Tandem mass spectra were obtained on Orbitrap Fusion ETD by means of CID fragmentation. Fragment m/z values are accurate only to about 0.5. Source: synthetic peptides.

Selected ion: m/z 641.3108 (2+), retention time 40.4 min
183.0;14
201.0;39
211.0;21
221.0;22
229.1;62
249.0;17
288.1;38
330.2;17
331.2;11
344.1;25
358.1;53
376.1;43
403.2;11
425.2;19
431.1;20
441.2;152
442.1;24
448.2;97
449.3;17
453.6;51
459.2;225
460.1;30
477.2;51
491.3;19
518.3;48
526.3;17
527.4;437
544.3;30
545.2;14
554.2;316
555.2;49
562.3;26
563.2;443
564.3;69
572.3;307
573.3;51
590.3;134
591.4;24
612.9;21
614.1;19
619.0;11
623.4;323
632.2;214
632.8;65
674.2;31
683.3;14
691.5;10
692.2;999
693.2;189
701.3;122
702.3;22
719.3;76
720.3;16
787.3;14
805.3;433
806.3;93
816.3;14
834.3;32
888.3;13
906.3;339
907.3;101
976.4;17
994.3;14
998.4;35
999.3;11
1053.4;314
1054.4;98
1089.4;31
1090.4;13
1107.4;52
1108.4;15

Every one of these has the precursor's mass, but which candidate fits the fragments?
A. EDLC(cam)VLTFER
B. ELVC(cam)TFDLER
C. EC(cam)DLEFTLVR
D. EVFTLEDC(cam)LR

Answer: D, EVFTLEDC(cam)LR. Counting the matched b and y ions gives 3 for A, 1 for B, 2 for C and 18 for D.

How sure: 99%
Peak annotations: a2 = 201.0, b2-H2O = 211.0, b2 = 229.1, y2 = 288.1, b3-H2O = 358.1, b3 = 376.1, y3 = 448.2, y7++ = 453.6, b4-H2O = 459.2, b4 = 477.2, y8++ = 527.4, a5 = 562.3, y4 = 563.2, y4 iso1 = 564.3, b5-H2O = 572.3, b5 = 590.3, b5 iso1 = 591.4, prec-H2O++ = 632.2, y5-H2O = 674.2, y5 = 692.2, y5 iso1 = 693.2, b6-H2O = 701.3, b6 = 719.3, b6 iso1 = 720.3, y6 = 805.3, y6 iso1 = 806.3, b7 = 834.3, y7 = 906.3, y7 iso1 = 907.3, b8 = 994.3, y8 = 1053.4, y8 iso1 = 1054.4, b9-H2O = 1089.4, b9-H2O iso1 = 1090.4, b9 = 1107.4, b9 iso1 = 1108.4